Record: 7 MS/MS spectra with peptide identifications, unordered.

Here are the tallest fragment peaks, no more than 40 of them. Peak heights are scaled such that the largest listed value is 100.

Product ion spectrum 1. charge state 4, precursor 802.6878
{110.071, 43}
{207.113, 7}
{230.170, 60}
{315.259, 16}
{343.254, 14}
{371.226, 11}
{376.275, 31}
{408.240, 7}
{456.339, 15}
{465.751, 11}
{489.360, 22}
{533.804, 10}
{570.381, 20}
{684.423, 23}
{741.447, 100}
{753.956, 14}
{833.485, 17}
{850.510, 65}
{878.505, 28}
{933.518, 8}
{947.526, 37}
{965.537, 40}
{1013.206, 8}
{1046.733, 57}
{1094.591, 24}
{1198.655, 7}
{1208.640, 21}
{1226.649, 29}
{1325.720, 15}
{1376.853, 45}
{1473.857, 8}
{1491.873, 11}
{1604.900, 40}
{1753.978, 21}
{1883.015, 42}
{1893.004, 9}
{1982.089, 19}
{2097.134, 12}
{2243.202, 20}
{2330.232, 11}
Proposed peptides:
* (tmt)-IINNGHSFNVEFDDSQDK(tmt)TVLK(tmt) - 99%
Modified residues: a TMT 6/10/11-plex tag on the N-terminus, a TMT 6/10/11-plex tag on K18 and a TMT 6/10/11-plex tag on K22 | Share of listed intensity explained: 85% | Order taken from the database: F8-N9, F12-D13, S15-D17, K18-V20
Fragment ions:
376.275 y1
489.360 y2
1046.733 y5
1376.853 y8
1491.873 y9
1753.978 y11
1883.015 y12
1982.089 y13
2243.202 y15
2330.232 y16
343.254 b1
456.339 b2
570.381 b3
684.423 b4
741.447 b5
878.505 b6
965.537 b7
1226.649 b9
1325.720 b10
1473.857 y9-18
947.526 b7-18
1094.591 b8-18
1208.640 b9-18
315.259 a1
850.510 a6
1198.655 a9
110.071 Imm-H
230.170 cleaved tag

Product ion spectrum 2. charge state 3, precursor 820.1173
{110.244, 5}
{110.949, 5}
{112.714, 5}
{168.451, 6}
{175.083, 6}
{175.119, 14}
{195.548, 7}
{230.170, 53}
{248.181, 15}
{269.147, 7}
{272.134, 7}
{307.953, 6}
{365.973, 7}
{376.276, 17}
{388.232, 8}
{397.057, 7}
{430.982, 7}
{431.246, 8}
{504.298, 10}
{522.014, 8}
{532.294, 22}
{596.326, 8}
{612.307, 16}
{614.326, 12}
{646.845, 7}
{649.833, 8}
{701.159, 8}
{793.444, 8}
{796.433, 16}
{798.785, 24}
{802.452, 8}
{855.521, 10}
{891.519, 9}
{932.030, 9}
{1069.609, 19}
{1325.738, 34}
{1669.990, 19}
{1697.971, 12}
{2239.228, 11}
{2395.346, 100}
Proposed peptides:
* (tmt)-SNTPILVDGK(tmt)DVM(ox)PEVNR - 90%
Modified residues: a TMT 6/10/11-plex tag on the N-terminus, a TMT 6/10/11-plex tag on K10 and oxidation on M13 | Share of listed intensity explained: 42% | Order taken from the database: S1-N2, P4-L6, V7-D8, G9-M13, P14-E15, V16-N17
Fragment ions:
175.119 y1
388.232 y3
614.326 y5
431.246 b2
532.294 b3
855.521 b6
1069.609 b8
272.134 y2-17
796.433 y7-64
1325.738 y10-64
504.298 a3
798.785 p-64^3
230.170 cleaved tag

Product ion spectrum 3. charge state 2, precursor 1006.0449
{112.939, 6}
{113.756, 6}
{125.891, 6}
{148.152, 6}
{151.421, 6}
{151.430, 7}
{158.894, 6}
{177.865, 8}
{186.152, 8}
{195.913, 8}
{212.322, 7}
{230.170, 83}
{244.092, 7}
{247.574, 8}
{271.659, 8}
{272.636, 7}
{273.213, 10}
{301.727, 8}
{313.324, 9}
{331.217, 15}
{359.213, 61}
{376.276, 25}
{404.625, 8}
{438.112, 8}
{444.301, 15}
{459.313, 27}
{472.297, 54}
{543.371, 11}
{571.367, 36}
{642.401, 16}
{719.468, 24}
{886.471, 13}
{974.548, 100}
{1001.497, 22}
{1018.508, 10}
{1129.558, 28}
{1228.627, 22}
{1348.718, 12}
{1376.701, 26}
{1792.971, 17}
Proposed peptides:
* (tmt)-EIVAEDDQVFLM(ox)K(tmt) - 99%
Modified residues: a TMT 6/10/11-plex tag on the N-terminus, oxidation on M12 and a TMT 6/10/11-plex tag on K13 | Share of listed intensity explained: 60% | Order taken from the database: E5-D6, F10-M12
Fragment ions:
376.276 y1
359.213 b1
472.297 b2
571.367 b3
642.401 b4
886.471 b6
1001.497 b7
1129.558 b8
1228.627 b9
459.313 y2-64
719.468 y4-64
331.217 a1
444.301 a2
543.371 a3
244.092 int. DQ
230.170 cleaved tag

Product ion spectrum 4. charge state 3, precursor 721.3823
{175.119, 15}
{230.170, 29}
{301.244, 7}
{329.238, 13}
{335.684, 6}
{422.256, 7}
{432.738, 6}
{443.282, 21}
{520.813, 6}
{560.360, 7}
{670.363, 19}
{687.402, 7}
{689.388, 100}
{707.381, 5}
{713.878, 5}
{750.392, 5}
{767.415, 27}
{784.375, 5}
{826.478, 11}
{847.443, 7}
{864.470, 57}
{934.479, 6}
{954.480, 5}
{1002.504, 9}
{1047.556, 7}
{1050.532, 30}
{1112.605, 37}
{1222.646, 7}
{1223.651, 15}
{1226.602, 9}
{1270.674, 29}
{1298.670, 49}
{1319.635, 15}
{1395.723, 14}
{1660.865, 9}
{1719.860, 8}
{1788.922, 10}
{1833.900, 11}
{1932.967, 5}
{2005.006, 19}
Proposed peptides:
* (tmt)-VNPFRPGDGEPPPAAGAQR - 99%
Modified residues: a TMT 6/10/11-plex tag on the N-terminus | Share of listed intensity explained: 68% | Order taken from the database: P3-F4, P6-D8, G9-E10, P13-A14, A15-G16, A17-Q18
Fragment ions:
175.119 y1
670.363 y7
335.684 y7^2
767.415 y8
864.470 y9
432.738 y9^2
1050.532 y11
1319.635 y14
1719.860 y17
1833.900 y18
329.238 b1
443.282 b2
687.402 b4
422.256 b5^2
1112.605 b8
1298.670 b10
1395.723 b11
1660.865 b14
1788.922 b16
750.392 y8-17
847.443 y9-17
826.478 b5-17
301.244 a1
1270.674 a10
230.170 cleaved tag

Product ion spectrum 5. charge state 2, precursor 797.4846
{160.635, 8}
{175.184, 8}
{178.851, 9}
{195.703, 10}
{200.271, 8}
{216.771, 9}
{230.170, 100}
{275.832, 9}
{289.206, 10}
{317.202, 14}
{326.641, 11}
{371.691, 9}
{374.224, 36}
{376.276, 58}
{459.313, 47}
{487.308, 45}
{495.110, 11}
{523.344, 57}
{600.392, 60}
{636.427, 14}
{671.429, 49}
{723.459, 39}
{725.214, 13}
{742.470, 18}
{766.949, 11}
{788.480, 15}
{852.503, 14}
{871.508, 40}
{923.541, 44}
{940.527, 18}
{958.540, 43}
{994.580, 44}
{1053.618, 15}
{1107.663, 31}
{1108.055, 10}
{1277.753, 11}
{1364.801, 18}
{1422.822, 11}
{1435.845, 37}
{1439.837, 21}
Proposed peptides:
* (tmt)-SGILAAESIFK(tmt) - 99%
Modified residues: a TMT 6/10/11-plex tag on the N-terminus and a TMT 6/10/11-plex tag on K11 | Share of listed intensity explained: 78% | Order taken from the database: none
Fragment ions:
376.276 y1
523.344 y2
636.427 y3
723.459 y4
852.503 y5
923.541 y6
994.580 y7
1107.663 y8
317.202 b1
374.224 b2
487.308 b3
600.392 b4
671.429 b5
742.470 b6
871.508 b7
958.540 b8
940.527 b8-18
1053.618 b9-18
289.206 a1
459.313 a3
788.480 p-18^2
230.170 cleaved tag

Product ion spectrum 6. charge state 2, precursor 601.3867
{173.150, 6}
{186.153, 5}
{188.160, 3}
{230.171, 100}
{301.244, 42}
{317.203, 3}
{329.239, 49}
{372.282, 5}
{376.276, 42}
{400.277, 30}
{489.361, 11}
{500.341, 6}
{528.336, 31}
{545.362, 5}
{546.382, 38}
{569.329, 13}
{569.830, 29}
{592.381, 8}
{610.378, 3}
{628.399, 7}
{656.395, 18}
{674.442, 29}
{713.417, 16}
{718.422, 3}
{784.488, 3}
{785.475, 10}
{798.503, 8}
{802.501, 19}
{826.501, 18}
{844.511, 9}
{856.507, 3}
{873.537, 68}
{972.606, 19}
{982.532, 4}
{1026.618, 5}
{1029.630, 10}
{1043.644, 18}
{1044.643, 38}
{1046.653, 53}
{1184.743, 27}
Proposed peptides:
* (tmt)-VAQQGLK(tmt) - 99%
Modified residues: a TMT 6/10/11-plex tag on the N-terminus and a TMT 6/10/11-plex tag on K7 | Share of listed intensity explained: 69% | Order taken from the database: none
Fragment ions:
376.276 y1
489.361 y2
546.382 y3
674.442 y4
802.501 y5
873.537 y6
329.239 b1
400.277 b2
528.336 b3
656.395 b4
713.417 b5
826.501 b6
785.475 y5-17
856.507 y6-17
301.244 a1
372.282 a2
500.341 a3
628.399 a4
798.503 a6
592.381 p-18^2
230.171 cleaved tag

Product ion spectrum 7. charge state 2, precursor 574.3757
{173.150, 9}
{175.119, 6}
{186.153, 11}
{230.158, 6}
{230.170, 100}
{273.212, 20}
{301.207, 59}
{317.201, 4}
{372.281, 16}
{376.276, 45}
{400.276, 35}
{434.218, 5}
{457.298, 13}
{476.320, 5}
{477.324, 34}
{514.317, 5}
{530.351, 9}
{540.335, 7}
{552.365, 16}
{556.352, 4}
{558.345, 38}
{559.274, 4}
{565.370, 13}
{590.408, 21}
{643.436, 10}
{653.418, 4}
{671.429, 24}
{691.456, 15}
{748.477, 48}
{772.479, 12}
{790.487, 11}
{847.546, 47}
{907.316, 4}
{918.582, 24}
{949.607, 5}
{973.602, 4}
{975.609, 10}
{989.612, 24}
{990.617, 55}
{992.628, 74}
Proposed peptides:
* (tmt)-AVGTITK(tmt) - 99%
Modified residues: a TMT 6/10/11-plex tag on the N-terminus and a TMT 6/10/11-plex tag on K7 | Share of listed intensity explained: 67% | Order taken from the database: none
Fragment ions:
376.276 y1
477.324 y2
590.408 y3
691.456 y4
748.477 y5
847.546 y6
301.207 b1
400.276 b2
457.298 b3
558.345 b4
671.429 b5
772.479 b6
540.335 b4-18
653.418 b5-18
273.212 a1
372.281 a2
530.351 a4
643.436 a5
565.370 p-18^2
230.170 cleaved tag

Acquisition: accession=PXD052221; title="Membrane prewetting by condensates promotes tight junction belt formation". Sample species: Canis lupus familiaris. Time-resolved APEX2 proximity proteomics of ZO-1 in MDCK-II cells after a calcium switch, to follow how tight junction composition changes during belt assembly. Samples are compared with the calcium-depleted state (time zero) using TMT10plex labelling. The protein sample was treated with trypsin for digestion. Data acquired on Orbitrap Fusion Lumos.